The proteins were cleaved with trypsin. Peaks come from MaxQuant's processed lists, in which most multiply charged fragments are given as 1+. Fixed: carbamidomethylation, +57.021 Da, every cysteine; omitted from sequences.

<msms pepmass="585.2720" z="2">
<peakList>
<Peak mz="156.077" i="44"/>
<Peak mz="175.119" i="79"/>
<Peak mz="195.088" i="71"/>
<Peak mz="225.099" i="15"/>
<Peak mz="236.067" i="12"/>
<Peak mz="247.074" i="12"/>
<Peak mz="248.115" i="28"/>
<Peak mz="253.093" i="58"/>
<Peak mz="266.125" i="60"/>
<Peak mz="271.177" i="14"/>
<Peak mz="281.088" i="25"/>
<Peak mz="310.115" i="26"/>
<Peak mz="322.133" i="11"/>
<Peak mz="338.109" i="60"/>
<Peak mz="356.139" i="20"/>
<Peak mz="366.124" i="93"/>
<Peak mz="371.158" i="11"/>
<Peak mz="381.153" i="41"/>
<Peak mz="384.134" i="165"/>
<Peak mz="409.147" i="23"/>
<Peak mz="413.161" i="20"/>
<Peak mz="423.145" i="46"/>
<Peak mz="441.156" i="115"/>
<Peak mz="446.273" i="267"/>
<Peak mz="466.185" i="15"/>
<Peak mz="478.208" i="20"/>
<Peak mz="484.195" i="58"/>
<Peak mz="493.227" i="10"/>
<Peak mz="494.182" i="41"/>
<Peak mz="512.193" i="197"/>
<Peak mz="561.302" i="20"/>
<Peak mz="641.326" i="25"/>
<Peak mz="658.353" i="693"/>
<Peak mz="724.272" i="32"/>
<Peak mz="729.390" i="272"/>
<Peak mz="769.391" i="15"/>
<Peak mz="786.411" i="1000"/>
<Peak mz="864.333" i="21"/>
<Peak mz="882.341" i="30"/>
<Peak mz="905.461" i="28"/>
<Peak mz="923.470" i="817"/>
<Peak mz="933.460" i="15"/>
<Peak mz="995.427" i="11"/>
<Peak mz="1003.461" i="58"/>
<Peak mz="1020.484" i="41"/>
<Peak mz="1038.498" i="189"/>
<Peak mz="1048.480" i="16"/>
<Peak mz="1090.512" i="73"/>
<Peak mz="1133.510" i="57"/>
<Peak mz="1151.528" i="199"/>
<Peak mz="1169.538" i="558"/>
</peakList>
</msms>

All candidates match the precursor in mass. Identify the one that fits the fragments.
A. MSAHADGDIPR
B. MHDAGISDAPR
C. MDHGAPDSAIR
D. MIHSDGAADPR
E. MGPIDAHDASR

C

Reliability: near certain, 99%
Assignments:
- y1, 175.12
- internal HG, 195.09
- internal DH-CO, 225.10
- b2, 247.07
- internal DH, 253.09
- internal HGA, 266.13
- y2-NH3, 271.18
- internal DHG, 310.12
- a3, 356.14
- b3-H2O, 366.12
- internal APDS, 371.16
- internal DHGA, 381.15
- b3, 384.13
- a4, 413.16
- b4-H2O, 423.15
- b4, 441.16
- y4, 446.27
- a5, 484.20
- b5-H2O, 494.18
- b5, 512.19
- y5, 561.30
- y6-NH3, 641.33
- y6, 658.35
- b7, 724.27
- y7, 729.39
- y8-NH3, 769.39
- y8, 786.41
- b9-H2O, 864.33
- b9, 882.34
- y9-H2O, 905.46
- y9, 923.47
- b10, 995.43
- y10-H2O, 1020.48
- y10, 1038.50
- p, 1169.54